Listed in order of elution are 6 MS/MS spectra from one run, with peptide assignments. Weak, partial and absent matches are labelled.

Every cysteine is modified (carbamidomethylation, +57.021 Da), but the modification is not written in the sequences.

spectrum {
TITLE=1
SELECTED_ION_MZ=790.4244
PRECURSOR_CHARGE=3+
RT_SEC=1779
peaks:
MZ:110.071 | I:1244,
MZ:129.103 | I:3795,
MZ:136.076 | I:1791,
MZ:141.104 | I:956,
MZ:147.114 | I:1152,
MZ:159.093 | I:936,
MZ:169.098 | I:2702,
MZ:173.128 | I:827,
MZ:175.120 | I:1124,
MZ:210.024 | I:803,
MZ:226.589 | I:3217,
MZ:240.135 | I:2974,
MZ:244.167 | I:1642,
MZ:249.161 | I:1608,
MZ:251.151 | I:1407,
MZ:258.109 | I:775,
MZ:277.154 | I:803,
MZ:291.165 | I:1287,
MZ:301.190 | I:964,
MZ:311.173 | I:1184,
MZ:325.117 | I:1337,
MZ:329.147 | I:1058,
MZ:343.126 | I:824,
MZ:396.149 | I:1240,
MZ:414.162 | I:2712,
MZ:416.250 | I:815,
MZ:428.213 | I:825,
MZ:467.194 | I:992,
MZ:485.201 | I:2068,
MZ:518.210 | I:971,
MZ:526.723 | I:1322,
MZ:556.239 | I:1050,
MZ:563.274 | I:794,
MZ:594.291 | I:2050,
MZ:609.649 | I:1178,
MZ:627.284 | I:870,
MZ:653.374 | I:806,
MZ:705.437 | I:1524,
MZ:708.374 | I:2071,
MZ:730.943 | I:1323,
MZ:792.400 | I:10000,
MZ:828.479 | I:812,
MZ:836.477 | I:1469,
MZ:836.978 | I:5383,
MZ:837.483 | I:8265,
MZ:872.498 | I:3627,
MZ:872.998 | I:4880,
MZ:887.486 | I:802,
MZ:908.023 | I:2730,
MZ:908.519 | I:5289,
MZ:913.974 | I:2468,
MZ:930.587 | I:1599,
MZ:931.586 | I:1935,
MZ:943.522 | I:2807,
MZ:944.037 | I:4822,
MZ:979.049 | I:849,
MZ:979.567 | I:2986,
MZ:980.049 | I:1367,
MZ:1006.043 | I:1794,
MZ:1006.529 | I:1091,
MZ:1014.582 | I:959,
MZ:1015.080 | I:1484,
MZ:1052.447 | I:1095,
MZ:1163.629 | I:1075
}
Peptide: none found

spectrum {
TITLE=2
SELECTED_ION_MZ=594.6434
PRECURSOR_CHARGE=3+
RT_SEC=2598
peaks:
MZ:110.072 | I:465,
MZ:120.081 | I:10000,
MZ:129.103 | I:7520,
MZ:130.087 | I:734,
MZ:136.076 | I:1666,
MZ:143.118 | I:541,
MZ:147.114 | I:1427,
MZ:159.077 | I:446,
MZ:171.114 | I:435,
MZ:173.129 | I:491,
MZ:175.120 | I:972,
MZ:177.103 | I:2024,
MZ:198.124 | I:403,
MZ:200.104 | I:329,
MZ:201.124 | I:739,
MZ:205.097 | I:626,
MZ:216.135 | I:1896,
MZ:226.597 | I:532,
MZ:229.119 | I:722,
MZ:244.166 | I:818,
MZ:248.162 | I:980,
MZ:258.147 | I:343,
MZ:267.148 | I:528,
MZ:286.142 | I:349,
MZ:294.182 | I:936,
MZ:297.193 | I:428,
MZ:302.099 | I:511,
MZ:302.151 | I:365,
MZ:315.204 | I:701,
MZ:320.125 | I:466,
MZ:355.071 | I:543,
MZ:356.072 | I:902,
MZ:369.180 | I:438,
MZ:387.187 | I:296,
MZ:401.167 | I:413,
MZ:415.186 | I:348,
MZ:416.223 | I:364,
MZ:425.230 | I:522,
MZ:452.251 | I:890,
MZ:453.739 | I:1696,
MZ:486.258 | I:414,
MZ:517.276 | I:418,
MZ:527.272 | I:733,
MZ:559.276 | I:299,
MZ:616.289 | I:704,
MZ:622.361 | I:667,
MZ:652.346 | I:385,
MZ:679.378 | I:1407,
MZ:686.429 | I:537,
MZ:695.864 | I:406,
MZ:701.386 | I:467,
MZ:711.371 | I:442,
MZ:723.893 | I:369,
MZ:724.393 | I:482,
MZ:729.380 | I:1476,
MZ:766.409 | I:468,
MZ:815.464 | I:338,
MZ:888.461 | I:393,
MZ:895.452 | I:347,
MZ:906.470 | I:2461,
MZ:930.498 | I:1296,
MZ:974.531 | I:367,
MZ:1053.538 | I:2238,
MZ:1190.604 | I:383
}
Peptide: SKVEDGIFGT(-18.01)SGGIGFTK
Estimated confidence: fairly confident, 85%
Lower-ranked matches: none in contention
Chemical formula: C80H124N20O26
Precursor mass error: +4.9 ppm
Order not fixed by the main ion series: S1-K2, E4-D5, G13-I14, G15-F16
Annotation:
Imm-F 120.081
y1-H2O 129.103
y1-NH3 130.087
int GI-CO 143.118
y1 147.114
int GI 171.114
int FG-CO 177.103
b2-H2O 198.124
int VE-CO 201.124
int FG 205.097
b2 216.135
int VE 229.119
y2 248.162
int DGI 286.142
b3-H2O 297.193
int EDG 302.099
b3 315.204
int VEDG 401.167
int EDGI 415.186
y9-H2O 2+ 416.223
y9 2+ 425.230
y4 452.251
y10 2+ 453.739
y11 2+ 527.272
b5 559.276
b6 616.289
y6 622.361
y7 679.378
a7 701.386
b7-H2O 711.371
b7 729.380
y8 766.409
y10-H2O 888.461
y10 906.470
y11 1053.538

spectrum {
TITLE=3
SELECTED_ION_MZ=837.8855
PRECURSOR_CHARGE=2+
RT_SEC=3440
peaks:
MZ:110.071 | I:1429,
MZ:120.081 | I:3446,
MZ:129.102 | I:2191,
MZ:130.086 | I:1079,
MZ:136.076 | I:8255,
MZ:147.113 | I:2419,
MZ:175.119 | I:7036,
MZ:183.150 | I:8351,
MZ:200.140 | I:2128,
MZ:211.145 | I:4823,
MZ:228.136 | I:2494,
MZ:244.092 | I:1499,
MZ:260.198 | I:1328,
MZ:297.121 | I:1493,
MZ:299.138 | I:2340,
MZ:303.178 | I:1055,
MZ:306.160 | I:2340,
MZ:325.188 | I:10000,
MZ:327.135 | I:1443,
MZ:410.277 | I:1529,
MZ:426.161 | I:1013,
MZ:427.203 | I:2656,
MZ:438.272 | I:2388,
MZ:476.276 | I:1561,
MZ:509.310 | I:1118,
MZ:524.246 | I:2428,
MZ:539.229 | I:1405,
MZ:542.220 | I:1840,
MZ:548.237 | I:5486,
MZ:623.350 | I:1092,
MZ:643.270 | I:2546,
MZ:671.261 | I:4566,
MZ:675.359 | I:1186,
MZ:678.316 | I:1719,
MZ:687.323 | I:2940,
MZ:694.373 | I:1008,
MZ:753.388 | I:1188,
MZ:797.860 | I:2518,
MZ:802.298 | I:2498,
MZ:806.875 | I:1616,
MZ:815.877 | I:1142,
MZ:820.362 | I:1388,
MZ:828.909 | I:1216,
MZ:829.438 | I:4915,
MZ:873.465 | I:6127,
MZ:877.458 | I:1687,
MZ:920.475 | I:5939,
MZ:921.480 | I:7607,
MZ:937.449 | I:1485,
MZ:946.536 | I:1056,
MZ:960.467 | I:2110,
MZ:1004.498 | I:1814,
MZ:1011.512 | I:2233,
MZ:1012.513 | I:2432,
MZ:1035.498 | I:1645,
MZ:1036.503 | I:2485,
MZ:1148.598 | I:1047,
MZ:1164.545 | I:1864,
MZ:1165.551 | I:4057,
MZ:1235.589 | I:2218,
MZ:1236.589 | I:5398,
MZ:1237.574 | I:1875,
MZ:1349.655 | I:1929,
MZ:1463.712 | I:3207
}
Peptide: EQIFEMPTGGAAIMR + an aluminium ion in place of three protons (+23.958 Da) (site open)
Estimated confidence: tentative, 40%
Lower-ranked matches: none in contention
Annotation:
Imm-F 120.081
y1 175.119
y2 306.160
b4 542.220
a5 643.270
b5 671.261
y7 675.359
b6 802.298
y9 873.465
y10 1004.498

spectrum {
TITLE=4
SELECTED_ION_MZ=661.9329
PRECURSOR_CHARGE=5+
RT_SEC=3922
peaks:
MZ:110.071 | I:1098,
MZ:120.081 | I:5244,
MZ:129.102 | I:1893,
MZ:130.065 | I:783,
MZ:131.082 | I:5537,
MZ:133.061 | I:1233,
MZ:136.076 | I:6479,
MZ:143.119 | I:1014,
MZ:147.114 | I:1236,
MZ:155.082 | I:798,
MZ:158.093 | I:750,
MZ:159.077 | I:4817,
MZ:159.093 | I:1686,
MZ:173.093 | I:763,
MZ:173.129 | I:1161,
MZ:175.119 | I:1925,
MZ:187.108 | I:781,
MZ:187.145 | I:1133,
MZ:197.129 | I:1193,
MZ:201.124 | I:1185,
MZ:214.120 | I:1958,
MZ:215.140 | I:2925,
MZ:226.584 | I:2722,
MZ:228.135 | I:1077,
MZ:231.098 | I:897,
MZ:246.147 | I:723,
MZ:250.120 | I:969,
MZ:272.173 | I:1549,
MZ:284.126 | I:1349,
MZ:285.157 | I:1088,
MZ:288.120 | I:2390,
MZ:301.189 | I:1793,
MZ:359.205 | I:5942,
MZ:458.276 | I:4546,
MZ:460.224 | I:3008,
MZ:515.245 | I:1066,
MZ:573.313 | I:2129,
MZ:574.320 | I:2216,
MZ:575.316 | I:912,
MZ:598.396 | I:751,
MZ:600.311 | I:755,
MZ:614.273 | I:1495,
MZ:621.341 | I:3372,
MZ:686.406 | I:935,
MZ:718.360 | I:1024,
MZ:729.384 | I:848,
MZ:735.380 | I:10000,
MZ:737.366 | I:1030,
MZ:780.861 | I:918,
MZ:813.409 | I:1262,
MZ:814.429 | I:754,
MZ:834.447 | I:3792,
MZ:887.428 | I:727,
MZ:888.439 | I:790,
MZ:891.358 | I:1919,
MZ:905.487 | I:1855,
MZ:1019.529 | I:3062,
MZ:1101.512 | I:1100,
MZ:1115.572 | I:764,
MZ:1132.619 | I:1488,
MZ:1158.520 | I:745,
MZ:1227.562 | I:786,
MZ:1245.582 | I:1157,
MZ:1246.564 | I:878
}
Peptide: SAEYMTHAPLGSLN(+0.98)SVGGVATEINAVNYVSPR
Estimated confidence: tentative, 60%
Lower-ranked matches: SAEYMTHAPLGSLNSVGGVATEINAVNYVSPR with an M+1 precursor (doubtful, 30%)
Annotation (top candidate):
Imm-H 110.071
a2 131.082
Imm-Y 136.076
int AT-H2O 155.082
y1-NH3 158.093
b2 159.077
int AT 173.093
int SL-CO 173.129
y1 175.119
int SV 187.108
int SL 201.124
int VN 214.120
int IN 228.135
int TE 231.098
y2 272.173
int NAV 285.157
b3 288.120
y3 359.205
y4 458.276
b12-H2O 2+ 614.273
y5 621.341
y6-NH3 718.360
y6 735.380
b15 2+ 780.861
y7 834.447
b8 891.358
y8 905.487
y9 1019.529
b10 1101.512
y10-NH3 1115.572
y10 1132.619
b11 1158.520
b12-H2O 1227.562

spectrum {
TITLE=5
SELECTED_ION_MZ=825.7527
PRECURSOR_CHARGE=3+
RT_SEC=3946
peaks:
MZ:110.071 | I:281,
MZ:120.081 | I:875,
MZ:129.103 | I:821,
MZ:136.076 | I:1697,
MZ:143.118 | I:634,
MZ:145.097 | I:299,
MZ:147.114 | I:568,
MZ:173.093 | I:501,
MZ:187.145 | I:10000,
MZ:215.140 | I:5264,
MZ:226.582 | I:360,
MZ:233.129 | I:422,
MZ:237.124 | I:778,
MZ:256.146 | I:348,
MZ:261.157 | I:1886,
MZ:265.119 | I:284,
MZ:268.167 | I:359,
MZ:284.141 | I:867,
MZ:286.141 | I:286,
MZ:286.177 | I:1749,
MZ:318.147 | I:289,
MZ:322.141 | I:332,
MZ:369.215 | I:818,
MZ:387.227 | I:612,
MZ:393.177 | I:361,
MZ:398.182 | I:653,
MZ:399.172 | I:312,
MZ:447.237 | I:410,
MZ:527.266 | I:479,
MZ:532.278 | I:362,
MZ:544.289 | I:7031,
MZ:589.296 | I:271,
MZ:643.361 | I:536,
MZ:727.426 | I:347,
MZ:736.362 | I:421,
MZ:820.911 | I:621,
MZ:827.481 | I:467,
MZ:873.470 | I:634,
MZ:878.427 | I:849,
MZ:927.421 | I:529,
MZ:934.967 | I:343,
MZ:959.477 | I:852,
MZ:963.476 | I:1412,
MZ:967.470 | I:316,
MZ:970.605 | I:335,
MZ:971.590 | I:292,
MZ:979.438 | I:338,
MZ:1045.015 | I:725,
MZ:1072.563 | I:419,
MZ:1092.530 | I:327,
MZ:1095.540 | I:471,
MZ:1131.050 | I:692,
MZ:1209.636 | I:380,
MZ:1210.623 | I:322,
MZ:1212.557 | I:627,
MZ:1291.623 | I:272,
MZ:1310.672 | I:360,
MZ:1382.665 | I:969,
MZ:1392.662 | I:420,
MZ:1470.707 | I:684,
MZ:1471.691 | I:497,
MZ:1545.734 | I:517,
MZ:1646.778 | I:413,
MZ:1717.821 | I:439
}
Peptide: TLATYGIN(+0.98)AVCTHLGCVVPWNK
Estimated confidence: confident, 98%
Lower-ranked matches: none in contention
Chemical formula: C110H171N29O32S2
Precursor mass error: +11.2 ppm
Order not fixed by the main ion series: T1-L2, A9-V10, G15-V17
Annotation:
Imm-H 110.071
y1-H2O 129.103
Imm-Y 136.076
int AT-CO 145.097
y1 147.114
int AT 173.093
a2 187.145
b2 215.140
int TY-CO 237.124
int PW-CO 256.146
y2 261.157
int TY 265.119
b3-H2O 268.167
int PW 284.141
int GIN(+0.98) 286.141
b3 286.177
int TYG 322.141
b4-H2O 369.215
b4 387.227
int ATYG 393.177
int PWN 398.182
y3 447.237
y4-NH3 527.266
b5-H2O 532.278
y4 544.289
b6-H2O 589.296
y5 643.361
y14 2+ 820.911
y15 2+ 878.427
y16 2+ 934.967
y8 959.477
y17 2+ 963.476
y18 2+ 1045.015
y9 1072.563
y19 2+ 1095.540
y20 2+ 1131.050
y10 1209.636
y11 1310.672
y12 1470.707

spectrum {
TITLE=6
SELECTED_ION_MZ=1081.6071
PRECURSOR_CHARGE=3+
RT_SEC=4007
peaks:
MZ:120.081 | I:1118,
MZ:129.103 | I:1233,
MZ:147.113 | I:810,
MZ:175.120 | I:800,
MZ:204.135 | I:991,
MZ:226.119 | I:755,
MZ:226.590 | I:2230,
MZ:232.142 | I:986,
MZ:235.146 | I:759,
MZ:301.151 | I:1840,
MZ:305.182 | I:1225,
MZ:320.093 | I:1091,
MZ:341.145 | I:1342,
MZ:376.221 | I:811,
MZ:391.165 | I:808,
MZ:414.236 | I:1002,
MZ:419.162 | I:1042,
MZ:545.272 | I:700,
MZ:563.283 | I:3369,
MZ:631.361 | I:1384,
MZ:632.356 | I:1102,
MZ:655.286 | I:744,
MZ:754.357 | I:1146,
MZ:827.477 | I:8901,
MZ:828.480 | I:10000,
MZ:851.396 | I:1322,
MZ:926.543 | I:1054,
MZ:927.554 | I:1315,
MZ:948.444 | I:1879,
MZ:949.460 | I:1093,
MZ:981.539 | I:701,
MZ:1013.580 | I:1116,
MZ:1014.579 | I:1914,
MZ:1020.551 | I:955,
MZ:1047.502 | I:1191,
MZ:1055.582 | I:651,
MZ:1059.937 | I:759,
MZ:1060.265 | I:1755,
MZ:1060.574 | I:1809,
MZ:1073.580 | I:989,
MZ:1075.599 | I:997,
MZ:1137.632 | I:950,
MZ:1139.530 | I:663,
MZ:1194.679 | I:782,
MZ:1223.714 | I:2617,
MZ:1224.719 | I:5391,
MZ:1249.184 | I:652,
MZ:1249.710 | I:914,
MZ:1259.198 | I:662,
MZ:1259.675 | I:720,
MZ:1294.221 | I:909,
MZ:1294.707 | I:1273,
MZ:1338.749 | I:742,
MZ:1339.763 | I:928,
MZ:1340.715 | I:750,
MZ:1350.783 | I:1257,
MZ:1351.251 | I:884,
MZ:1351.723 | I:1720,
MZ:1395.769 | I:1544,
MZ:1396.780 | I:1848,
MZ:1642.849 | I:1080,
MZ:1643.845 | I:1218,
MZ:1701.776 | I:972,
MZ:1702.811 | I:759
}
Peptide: TAQLQLAEIKHARLAM(+15.99)VAFLGFAVQAAATGK with an M+1 precursor
Estimated confidence: fairly confident, 85%
Lower-ranked matches: none in contention
Chemical formula: C146H241N41O40S
Order not fixed by the main ion series: T1-Q3, Q5-L6, A7-I9, H11-V17, F19-L20, G21-A23, V24-A27
Annotation:
Imm-F 120.081
y1-H2O 129.103
y1 147.113
y2 204.135
b3 301.151
y3 305.182
y4 376.221
b4 414.236
b18 2+ 981.539
y11 1020.551
p-CH4SO 3+ 1059.937
p-CH4SO 3+ isotope 1060.265
y21 2+ 1073.580
p-NH3 3+ 1075.599
y22 2+ 1137.632
b23 2+ 1249.184
y24-H2O 2+ 1249.710
y25 2+ 1294.221
y14 1351.723

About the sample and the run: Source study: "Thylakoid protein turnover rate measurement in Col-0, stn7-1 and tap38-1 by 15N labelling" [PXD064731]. The material is from Arabidopsis thaliana. Conditions of this sample: strain: Col-0; genotype: wild type; treatment: 15N metabolic labelling. The peptides result from digestion with trypsin. MS2 spectra: HCD, acquired on Orbitrap Exploris 240.